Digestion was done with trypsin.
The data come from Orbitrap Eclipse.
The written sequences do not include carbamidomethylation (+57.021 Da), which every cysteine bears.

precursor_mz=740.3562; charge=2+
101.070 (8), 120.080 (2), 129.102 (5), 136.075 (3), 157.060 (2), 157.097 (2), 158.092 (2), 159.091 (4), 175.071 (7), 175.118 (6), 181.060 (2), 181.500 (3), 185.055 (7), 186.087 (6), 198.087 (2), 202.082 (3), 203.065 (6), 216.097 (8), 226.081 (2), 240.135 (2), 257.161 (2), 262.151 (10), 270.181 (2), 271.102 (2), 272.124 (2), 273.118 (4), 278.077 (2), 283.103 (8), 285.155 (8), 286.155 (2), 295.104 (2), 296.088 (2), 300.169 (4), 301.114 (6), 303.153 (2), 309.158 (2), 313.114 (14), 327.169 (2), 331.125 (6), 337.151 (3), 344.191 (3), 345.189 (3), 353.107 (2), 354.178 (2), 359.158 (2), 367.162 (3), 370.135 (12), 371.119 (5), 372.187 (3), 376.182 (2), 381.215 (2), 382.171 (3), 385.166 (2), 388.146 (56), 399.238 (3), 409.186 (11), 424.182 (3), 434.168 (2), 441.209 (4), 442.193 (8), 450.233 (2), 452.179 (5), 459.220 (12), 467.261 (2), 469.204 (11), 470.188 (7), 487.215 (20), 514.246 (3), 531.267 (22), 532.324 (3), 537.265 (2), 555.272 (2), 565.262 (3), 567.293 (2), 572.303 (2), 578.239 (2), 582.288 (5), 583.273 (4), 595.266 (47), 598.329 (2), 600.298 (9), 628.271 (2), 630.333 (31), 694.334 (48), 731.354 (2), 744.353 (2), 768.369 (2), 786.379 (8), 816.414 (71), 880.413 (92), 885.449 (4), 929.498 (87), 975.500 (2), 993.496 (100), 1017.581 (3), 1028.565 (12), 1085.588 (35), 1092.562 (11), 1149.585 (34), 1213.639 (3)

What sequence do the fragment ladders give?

The uncharged mass of the precursor at m/z 740.3562 (2+) is 1478.698 Da.

y ions: C-terminus first, starting mass water plus a proton (19.018):
y1 175.118: +156.100 = R
y2 262.151: +87.033 = S
y3 409.186: +147.035 = M(+15.99)
y4 595.266: +186.080 = W
y5 694.334: +99.068 = V
y6 880.413: +186.079 = W
y7 993.496: +113.083 = L/I
y8 1092.562: +99.066 = V
y9 1149.585: +57.023 = G
Subtract the last y ion from the whole peptide (MH+): 330.12 = an unresolved gap

Starting from a proton (1.007), the b series reads from the N-terminus:
b2 203.065: +202.058 = a gap that could be A + M, or D + S
b3 331.125: +128.060 = Q
b4 388.146: +57.021 = G
b5 487.215: +99.069 = V
b6 600.298: +113.083 = L/I
b7 786.379: +186.081 = W
b8 885.449: +99.070 = V

Sequence with mass gaps: [gap 202.058]QGVLWVWM[Oxidation]SR. Read L as L or I.

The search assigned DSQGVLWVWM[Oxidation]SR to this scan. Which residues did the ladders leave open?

DS weighs 202.059, for the gap of 202.058.
Whole peptide: calculated 1478.698 Da, measured 1478.698.

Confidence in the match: high
Fragment annotation: 101.070 = Q immonium, 129.102 = GV-CO internal, 157.097 = GV internal, 158.092 = y1-NH3, 159.091 = W immonium, 175.071 = a2, 175.118 = y1, 185.055 = b2-H2O, 186.087 = QG internal, 198.087 = SQ-H2O internal, 203.065 = b2, 216.097 = SQ internal, 262.151 = y2, 270.181 = GVL internal, 273.118 = SQG internal, 285.155 = QGV internal, 286.155 = WV internal, 300.169 = LW internal, 313.114 = b3-H2O, 331.125 = b3, 345.189 = y3-CH4SO, 370.135 = b4-H2O, 371.119 = b4-NH3, 372.187 = SQGV internal, 388.146 = b4, 399.238 = VLW internal, 409.186 = y3, 459.220 = a5, 469.204 = b5-H2O, 470.188 = b5-NH3, 487.215 = b5, 531.267 = y4-CH4SO, 572.303 = a6, 578.239 = y4-NH3, 582.288 = b6-H2O, 583.273 = b6-NH3, 595.266 = y4, 600.298 = b6, 630.333 = y5-CH4SO, 694.334 = y5, 731.354 = prec-H2O^2, 768.369 = b7-H2O, 786.379 = b7, 816.414 = y6-CH4SO, 880.413 = y6, 885.449 = b8, 929.498 = y7-CH4SO, 993.496 = y7, 1028.565 = y8-CH4SO, 1085.588 = y9-CH4SO, 1092.562 = y8, 1149.585 = y9, 1213.639 = y10-CH4SO